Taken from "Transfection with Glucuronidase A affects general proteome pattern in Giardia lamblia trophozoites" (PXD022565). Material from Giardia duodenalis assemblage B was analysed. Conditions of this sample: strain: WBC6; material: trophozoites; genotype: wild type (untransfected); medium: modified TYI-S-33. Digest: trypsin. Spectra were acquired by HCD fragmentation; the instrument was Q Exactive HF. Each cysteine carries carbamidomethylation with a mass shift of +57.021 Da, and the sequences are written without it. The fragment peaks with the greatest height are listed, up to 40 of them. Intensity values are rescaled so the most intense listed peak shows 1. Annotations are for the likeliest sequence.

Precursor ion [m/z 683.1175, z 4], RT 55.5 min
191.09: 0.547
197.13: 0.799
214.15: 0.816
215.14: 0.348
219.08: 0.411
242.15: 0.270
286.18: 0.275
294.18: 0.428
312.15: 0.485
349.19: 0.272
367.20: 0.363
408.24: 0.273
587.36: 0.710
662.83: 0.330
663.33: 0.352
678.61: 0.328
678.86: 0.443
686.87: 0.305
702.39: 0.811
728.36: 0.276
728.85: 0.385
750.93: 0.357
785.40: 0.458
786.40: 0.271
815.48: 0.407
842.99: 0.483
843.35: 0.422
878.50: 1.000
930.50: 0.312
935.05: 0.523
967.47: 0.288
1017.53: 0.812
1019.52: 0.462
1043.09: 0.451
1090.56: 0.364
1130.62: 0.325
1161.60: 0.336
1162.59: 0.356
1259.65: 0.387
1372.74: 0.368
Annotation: 587.36: y5, 294.18: y5 2+, 702.39: y6, 815.48: y7, 408.24: y7 2+, 930.50: y8, 1017.53: y9, 1130.62: y10, 1259.65: y11, 1372.74: y12, 686.87: y12 2+, 750.93: y13 2+, 842.99: y15 2+, 878.50: y16 2+, 935.05: y17 2+, 1043.09: y19 2+, 242.15: b2, 312.15: b3-NH3, 214.15: a2, 678.61: parent-H2O 4+, 678.86: parent-NH3 4+, 191.09: internal SM-CO, 219.08: internal SM
Suggested sequence: QLSMANSEIAALKLEISDLDGNLKR, firm
Modifications: none
Error: -0.7 ppm
Explained intensity: 64%
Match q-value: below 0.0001
Order not fixed by the main ion series: Q1-L2, S3-N6, S7-E8, A11-L12, G21-R25